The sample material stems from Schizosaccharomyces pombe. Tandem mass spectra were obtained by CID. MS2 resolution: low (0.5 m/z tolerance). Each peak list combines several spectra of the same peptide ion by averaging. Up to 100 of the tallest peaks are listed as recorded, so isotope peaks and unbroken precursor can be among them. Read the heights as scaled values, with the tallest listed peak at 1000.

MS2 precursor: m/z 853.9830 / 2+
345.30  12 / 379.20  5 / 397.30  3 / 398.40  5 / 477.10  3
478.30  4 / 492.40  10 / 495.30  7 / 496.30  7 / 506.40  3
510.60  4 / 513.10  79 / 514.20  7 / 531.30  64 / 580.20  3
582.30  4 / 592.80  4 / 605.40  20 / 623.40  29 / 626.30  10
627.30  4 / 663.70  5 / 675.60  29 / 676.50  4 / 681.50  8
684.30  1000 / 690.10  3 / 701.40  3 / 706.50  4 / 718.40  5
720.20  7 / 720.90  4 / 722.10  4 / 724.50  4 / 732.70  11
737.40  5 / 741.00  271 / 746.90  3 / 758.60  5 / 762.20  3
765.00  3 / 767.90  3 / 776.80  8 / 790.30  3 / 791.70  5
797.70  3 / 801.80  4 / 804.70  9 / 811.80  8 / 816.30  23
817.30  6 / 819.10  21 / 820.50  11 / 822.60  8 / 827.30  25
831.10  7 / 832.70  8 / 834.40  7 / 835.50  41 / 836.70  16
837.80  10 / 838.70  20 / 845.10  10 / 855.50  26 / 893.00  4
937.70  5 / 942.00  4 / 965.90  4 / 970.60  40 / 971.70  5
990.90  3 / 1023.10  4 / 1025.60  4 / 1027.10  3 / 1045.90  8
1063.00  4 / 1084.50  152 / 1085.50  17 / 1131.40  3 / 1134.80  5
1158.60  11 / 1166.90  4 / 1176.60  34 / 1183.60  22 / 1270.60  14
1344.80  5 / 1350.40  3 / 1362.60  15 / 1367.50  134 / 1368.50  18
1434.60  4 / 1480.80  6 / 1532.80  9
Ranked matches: {"LLLPSVNDPNIWAVR": 0.99}
PTMs: none
Elemental formula: C79H127N21O21
Intensity explained: 73%
Protein match: Transcription elongation factor spt5 (spt5, O13936)
Position in protein: 232-246
Order not shown by the fragments: P4-S5, D8-I11, W12-R15
Explained peaks:
mz,ion
531.30,y4
970.60,y8
1084.50,y9 +N
1183.60,y10 +V
1367.50,y12 +PS
684.30,y12^2
741.00,y13^2 +L
623.40,b6
1176.60,b11
835.50,b8-NH3
971.70,y8 iso1
1085.50,y9 iso1
1368.50,y12 iso1